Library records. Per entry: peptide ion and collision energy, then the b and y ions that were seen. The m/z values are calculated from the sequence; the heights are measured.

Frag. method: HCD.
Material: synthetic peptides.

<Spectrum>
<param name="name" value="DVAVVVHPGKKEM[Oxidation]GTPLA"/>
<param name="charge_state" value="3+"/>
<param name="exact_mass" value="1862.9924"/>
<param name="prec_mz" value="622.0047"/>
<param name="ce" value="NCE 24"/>
<MZ>203.139 215.103 286.140 300.192 385.208 484.277 572.805 641.335 690.869 720.404 740.403 782.911 789.937 817.457 825.456 831.438 874.478 887.980 1144.603</MZ>
<RelativeIntensity>1 36 23 8 8 3 3 4 10 1 33 8 33 2 100 1 1 8 3</RelativeIntensity>
<ion>"y2" "b2" "b3" "y3" "b4" "b5" "y11(2+)" "y12(2+)" "y13(2+)" "b7" "y14(2+)" "b15(2+)" "y15(2+)" "b8" "y16(2+)" "b16(2+)" "b9" "b17(2+)" "y11"</ion>
</Spectrum>

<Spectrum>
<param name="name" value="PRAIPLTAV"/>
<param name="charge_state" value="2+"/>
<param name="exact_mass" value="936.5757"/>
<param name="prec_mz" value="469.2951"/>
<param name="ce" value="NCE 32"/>
<MZ>118.086 189.123 219.645 268.171 290.171 324.713 325.198 375.237 410.756 438.282 500.308 535.335 648.419 749.467 820.504</MZ>
<RelativeIntensity>47 67 4 79 9 5 9 23 3 93 6 6 100 67 40</RelativeIntensity>
<ion>"y1" "y2" "b4(2+)" "b5(2+)" "y3" "b6(2+)" "b3" "b7(2+)" "b8(2+)" "b4" "y5" "b5" "b6" "b7" "b8"</ion>
</Spectrum>

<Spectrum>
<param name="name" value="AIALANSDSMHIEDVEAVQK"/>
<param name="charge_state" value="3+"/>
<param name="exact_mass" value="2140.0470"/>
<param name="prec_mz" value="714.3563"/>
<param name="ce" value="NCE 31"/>
<MZ>147.113 185.128 256.166 275.171 369.250 374.240 445.277 574.320 584.304 673.388 693.340 750.854 794.370 843.421 851.391 886.910 917.457 943.452 978.970 1030.542 1167.600 1385.673</MZ>
<RelativeIntensity>26 100 76 18 6 7 13 5 11 8 13 8 21 5 57 75 21 36 52 10 14 7</RelativeIntensity>
<ion>"y1" "b2" "b3" "y2" "b4" "y3" "y4" "y5" "y10(2+)" "y6" "y12(2+)" "y13(2+)" "y14(2+)" "b9" "y15(2+)" "y16(2+)" "y8" "y17(2+)" "y18(2+)" "y9" "y10" "y12"</ion>
</Spectrum>